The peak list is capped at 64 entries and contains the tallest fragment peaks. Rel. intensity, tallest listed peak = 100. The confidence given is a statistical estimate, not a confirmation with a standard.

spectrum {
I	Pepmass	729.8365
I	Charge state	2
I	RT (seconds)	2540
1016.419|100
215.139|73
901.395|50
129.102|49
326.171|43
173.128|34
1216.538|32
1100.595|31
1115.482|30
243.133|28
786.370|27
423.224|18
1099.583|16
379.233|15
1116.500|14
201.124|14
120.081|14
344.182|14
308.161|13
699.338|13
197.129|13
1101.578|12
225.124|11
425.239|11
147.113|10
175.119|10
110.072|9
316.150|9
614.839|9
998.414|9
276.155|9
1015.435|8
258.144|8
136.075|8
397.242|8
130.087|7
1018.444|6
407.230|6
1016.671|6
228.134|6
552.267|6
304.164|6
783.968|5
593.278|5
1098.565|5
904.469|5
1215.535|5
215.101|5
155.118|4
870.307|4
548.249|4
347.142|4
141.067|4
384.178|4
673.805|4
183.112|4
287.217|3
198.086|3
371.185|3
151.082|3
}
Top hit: ELTVDN[Deamidated]SFEFEK (confident)
Modified residues: deamidation on N6; Monoisotopic mass: 1457.6562 Da; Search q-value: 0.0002; From protein: Probable ribosome biogenesis protein RLP24 (RSL24D1, Q9UHA3); Residues: 62-73; Precursor neutral mass: 1457.658 Da
Ion assignments:
m/z 120.081: imm(F)
m/z 129.102: y1-18
m/z 130.087: y1-17
m/z 147.113: y1
m/z 173.128: int(TV-28)
m/z 183.112: int(TV-18)
m/z 201.124: int(TV)
m/z 215.101: int(VD)
m/z 215.139: a2
m/z 225.124: b2-18
m/z 243.133: b2
m/z 258.144: y2-18
m/z 276.155: y2
m/z 316.150: int(TVD)
m/z 326.171: b3-18
m/z 344.182: b3
m/z 423.224: y3
m/z 425.239: b4-18
m/z 552.267: y4
m/z 699.338: y5
m/z 786.370: y6
m/z 901.395: y7
m/z 998.414: y8-18
m/z 1016.419: y8
m/z 1018.444: b9-18
m/z 1115.482: y9
m/z 1216.538: y10

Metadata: The biological material was derived from Homo sapiens. Sample conditions: material: cell lysate affinity pull-down. Enzyme: trypsin. Spectra were acquired by HCD fragmentation; the instrument was Q Exactive Plus.